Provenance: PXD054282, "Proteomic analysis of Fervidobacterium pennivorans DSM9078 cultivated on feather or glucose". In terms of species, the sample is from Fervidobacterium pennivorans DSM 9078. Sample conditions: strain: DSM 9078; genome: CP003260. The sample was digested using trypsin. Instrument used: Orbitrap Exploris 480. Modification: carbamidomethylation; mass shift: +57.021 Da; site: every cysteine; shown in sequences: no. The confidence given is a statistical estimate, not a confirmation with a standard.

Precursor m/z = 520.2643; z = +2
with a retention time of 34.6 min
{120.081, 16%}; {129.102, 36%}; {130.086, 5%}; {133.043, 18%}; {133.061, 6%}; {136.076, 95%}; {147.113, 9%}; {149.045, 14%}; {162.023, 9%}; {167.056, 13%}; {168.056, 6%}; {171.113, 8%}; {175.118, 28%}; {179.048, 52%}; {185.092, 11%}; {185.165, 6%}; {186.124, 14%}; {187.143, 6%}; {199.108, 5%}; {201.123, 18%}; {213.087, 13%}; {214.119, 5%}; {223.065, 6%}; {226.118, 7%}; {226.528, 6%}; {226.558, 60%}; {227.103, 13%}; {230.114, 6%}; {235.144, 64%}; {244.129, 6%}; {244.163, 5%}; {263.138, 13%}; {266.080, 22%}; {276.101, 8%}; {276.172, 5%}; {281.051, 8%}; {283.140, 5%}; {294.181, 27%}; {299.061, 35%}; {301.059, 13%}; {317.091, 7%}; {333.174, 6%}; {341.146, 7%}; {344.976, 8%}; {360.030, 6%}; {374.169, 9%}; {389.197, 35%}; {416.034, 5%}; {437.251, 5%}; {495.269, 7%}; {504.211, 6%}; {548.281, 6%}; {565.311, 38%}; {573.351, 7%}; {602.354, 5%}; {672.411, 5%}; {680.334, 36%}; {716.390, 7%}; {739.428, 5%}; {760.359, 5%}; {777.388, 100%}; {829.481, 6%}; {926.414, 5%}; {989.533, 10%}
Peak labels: y1 +R at 175.118 | y3 +YV at 437.251 | y4 +Q at 565.311 | y5 +D at 680.334 | y6 +P at 777.388 | y6(2+) at 389.197 | b2 +YV at 263.138 | y4-NH3 at 548.281 | y6-NH3 at 760.359 | a2 at 235.144 | int(PD-CO) at 185.092 | int(PD) at 213.087 | int(PDQ) at 341.146 | int(PDQY) at 504.211 | immonium Y at 136.076
Shortlist:
#1 YVPDQYVR (confidence 99%)
Elemental formula: C48H70N12O14; Calculated mass: 1038.5134 Da; Matched intensity: 44%; Bond coverage: 5 of 7; Precursor neutral mass: 1038.514 Da; Order taken from the database: Y1-V2, Y6-V7